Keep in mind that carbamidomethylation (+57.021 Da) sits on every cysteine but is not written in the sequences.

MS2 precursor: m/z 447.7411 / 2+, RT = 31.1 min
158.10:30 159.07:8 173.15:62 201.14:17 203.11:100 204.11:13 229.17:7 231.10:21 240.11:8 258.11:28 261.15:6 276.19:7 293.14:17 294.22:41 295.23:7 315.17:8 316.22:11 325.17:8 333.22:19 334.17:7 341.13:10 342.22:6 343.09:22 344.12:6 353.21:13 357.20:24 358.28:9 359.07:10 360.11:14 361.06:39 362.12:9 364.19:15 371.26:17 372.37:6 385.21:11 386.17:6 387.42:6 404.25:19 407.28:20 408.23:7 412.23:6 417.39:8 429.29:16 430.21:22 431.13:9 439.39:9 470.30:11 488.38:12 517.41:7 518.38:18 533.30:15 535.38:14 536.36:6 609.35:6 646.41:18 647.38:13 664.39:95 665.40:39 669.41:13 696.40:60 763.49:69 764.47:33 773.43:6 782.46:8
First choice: MVEQIFK (prob. 99%)
Share of listed intensity explained: 43% | Bond coverage: 5 of 6 | Observed mass: 893.468 Da | Order not shown by the fragments: F6-K7
Fragment annotation: 294.22 is y2 +FK | 407.28 is y3 +I | 535.38 is y4 +Q | 664.39 is y5 +E | 763.49 is y6 +V | 231.10 is b2 +MV | 360.11 is b3 +E | 488.38 is b4 +Q | 276.19 is y2-18 | 517.41 is y4-18 | 646.41 is y5-18 | 470.30 is b4-18 | 203.11 is a2 | 408.23 is y3 isotope | 536.36 is y4 isotope | 665.40 is y5 isotope | 764.47 is y6 isotope

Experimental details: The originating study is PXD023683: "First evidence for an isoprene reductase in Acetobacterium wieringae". Sample conditions: organism: enrichment culture (Acetobacterium wieringae and Comamonas sp.); material: cells; medium: H2/bicarbonate minimal medium; treatment: isoprene; time: 10 days. The enzyme used for digestion was trypsin. MS instrument: Orbitrap Fusion Lumos | fragmentation: HCD. Fragment tolerance: 0.5 m/z.